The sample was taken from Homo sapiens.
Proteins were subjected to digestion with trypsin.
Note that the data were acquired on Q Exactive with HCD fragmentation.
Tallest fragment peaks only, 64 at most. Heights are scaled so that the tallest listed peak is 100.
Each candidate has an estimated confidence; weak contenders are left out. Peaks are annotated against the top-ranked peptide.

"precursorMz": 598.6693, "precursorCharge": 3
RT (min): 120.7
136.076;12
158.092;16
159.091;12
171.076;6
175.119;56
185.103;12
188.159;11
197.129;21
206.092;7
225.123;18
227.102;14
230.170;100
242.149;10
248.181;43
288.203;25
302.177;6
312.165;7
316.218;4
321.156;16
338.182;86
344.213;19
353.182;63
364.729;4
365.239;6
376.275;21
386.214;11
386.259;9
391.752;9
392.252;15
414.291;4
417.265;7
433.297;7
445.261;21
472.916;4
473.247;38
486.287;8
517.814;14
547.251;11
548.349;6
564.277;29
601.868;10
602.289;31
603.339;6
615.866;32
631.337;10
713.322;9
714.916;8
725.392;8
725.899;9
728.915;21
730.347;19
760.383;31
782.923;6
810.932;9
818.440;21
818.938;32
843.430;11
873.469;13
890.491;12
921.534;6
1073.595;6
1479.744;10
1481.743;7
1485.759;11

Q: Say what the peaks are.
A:
m/z 175.119: y1
m/z 338.182: y2
m/z 564.277: y4
m/z 921.534: y5
m/z 517.814: y6++
m/z 725.899: y9++
m/z 344.213: b1
m/z 445.261: b2
m/z 631.337: b3
m/z 760.383: b4
m/z 873.469: b5
m/z 615.866: b6++
m/z 728.915: b8++
m/z 158.092: y1-NH3
m/z 321.156: y2-NH3
m/z 547.251: y4-NH3
m/z 316.218: a1
m/z 417.265: a2
m/z 603.339: a3
m/z 136.076: imm. Y
m/z 159.091: imm. W
m/z 230.170: intact tag

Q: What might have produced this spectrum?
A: [TMT6plex]-NTWELK[TMT6plex]PEYR
How sure: high, 99%
Alternatives: none

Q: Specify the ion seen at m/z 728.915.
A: The peak at m/z 728.915 is b8++: the first 8 residues (NTWELKPE), charge 2+.